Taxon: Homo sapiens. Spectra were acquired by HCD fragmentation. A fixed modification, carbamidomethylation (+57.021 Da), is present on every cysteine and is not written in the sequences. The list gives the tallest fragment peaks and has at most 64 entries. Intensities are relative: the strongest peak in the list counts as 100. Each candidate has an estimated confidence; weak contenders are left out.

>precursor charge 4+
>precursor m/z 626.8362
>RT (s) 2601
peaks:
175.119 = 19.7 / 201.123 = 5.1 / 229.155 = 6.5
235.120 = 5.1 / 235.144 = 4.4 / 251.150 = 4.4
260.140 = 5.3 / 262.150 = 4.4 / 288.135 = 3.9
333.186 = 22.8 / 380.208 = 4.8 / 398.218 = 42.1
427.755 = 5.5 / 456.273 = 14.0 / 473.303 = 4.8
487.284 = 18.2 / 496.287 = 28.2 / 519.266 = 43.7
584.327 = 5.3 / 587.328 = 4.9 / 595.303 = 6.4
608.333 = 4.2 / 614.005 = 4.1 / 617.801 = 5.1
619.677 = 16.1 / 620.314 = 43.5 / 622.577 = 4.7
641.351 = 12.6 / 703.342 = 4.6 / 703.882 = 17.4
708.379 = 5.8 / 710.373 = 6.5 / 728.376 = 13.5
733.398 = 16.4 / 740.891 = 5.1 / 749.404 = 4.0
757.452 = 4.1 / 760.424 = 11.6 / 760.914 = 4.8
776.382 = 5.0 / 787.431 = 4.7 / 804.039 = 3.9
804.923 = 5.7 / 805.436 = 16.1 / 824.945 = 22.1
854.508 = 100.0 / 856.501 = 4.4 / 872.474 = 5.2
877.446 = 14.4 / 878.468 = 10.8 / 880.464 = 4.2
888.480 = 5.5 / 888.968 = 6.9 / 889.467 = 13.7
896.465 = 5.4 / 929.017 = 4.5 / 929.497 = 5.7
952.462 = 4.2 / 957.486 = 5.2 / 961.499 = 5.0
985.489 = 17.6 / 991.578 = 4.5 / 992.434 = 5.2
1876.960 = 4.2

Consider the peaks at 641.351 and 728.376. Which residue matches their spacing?
A difference of 87.025 is observed; it matches serine (S), residue mass 87.032.

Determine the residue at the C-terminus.
That is arginine (R).

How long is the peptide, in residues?
20 residues long.

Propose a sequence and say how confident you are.
RWLQGSQELPREKYLTWASR
Confidence: 0.99

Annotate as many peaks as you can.
175.12 (y1); 262.15 (y2); 333.19 (y3); 519.27 (y4); 260.14 (y4 2+); 620.31 (y5); 733.40 (y6); 896.47 (y7); 703.88 (y11 2+); 760.42 (y12 2+); 824.95 (y13 2+); 888.97 (y14 2+); 456.27 (b3); 584.33 (b4); 641.35 (b5); 728.38 (b6); 985.49 (b8); 740.89 (b12 2+); 804.92 (b13 2+); 878.47 (y7-H2O); 880.46 (y14-NH3 2+); 710.37 (b6-H2O); 877.45 (b14-H2O 2+); 957.49 (a8); 622.58 (p-NH3 4+); 288.14 (int(TW)); 496.29 (int(ELPR)); 889.47 (y14 2+ isotope)

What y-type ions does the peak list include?
y1, y2, y3, y4, y5, y6, y7, y11, y12, y13 and y14.